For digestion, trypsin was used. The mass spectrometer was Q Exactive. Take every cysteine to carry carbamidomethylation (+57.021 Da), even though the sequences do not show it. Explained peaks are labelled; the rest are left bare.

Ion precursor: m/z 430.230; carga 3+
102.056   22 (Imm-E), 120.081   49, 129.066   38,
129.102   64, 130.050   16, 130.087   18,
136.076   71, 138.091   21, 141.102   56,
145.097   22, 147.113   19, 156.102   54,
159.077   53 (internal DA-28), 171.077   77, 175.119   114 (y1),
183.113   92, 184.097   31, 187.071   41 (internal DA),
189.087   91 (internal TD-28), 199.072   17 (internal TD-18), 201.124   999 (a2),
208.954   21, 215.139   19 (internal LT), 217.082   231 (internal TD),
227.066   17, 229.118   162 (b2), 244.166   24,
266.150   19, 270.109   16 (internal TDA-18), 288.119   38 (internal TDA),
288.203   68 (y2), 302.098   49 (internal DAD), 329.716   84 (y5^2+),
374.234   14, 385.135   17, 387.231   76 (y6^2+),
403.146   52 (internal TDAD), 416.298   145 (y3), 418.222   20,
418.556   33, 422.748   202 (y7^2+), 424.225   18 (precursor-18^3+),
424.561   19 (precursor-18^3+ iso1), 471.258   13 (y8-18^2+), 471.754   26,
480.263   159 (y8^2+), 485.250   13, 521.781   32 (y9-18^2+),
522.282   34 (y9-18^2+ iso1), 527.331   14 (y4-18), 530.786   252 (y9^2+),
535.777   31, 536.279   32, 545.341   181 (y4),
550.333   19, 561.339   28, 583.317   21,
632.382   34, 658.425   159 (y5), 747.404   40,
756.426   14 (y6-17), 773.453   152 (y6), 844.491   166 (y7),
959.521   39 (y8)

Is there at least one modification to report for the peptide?
None to report.

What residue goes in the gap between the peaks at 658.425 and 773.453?
Measured gap 115.028 versus residue mass 115.027: a match to aspartate (D).

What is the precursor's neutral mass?
Mass (neutral) 1287.668 Da, computed as (m/z − 1.00728) × 3.

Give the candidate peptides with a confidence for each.
1. DLTDADLEKLR (prob. 0.99)

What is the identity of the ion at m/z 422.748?
The peak at m/z 422.748 belongs to y7^2+, i.e. the last 7 residues (ADLEKLR), charge 2+.

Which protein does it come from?
Small ribosomal subunit protein uS13 (rpsM, Q2SU50, Burkholderia thailandensis), residues 47 to 57.

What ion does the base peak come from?
Assignment for m/z 201.124: a2, i.e. the first 2 residues (DL), charge 1+, minus CO.